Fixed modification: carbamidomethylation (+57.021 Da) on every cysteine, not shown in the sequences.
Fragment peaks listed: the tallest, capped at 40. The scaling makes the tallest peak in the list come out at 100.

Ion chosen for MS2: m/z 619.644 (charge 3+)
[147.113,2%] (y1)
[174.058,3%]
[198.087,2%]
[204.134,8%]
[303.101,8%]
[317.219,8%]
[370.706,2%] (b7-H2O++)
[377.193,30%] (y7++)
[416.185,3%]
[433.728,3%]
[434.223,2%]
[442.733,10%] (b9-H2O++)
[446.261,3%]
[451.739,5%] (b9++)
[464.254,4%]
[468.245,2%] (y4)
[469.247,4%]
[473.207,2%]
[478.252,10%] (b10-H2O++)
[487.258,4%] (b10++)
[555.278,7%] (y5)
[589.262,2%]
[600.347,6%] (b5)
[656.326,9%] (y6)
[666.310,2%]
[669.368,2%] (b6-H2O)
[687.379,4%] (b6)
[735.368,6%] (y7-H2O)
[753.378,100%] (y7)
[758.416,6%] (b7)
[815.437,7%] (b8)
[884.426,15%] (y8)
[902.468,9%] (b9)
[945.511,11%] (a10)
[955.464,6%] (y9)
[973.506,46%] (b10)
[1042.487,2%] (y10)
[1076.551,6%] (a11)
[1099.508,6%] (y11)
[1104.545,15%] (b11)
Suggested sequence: TTRLQSAGSAMPTSSSFK, 99%
Modifications: none; Chemical formula: C77H129N23O28S; Calculated monoisotopic mass: 1855.9098 Da; Matched intensity: 86%; Bond coverage: 11 of 17; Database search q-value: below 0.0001; From protein: Centrosomal protein of 170 kDa (CEP170, Q5SW79); Protein positions: 1265-1282

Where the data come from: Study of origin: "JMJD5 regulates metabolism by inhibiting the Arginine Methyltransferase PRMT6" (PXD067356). The study covers Homo sapiens and Mus musculus. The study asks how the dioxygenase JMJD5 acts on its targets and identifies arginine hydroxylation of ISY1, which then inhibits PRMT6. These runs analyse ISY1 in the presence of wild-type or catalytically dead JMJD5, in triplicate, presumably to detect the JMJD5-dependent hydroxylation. Proteolysis: trypsin. The instrument was Orbitrap Fusion Lumos, and the fragmentation method was HCD.